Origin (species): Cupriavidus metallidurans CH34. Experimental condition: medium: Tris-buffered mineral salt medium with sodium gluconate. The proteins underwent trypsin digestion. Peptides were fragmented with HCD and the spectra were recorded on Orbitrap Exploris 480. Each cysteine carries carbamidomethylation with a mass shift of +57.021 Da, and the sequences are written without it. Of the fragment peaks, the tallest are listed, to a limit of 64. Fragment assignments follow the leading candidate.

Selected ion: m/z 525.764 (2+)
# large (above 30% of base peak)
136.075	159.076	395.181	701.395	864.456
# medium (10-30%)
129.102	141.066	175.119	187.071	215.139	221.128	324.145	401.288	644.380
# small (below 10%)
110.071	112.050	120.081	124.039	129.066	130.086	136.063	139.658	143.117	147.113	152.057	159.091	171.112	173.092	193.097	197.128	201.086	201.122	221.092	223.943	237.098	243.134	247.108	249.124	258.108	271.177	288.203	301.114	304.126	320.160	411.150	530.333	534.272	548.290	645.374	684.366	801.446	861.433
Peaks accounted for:
- immonium Y, 136.075
- a2, 159.076
- y1, 175.119
- b2, 187.071
- int YG-CO, 193.097
- int EL-CO, 215.139
- int YG, 221.092
- int EL, 243.134
- y2-NH3, 271.177
- y2, 288.203
- int GNE, 301.114
- y3, 401.288
- y4, 530.333
- y5, 644.380
- y6-NH3, 684.366
- y6, 701.395
- y7, 864.456
Interpretation: GEYGNELLR [very strong]
Modifications: none; Theoretical neutral mass: 1049.5142 Da; Bonds covered: 7 of 8; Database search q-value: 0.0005; Organism: Cupriavidus metallidurans; Order taken from the database: G1-E2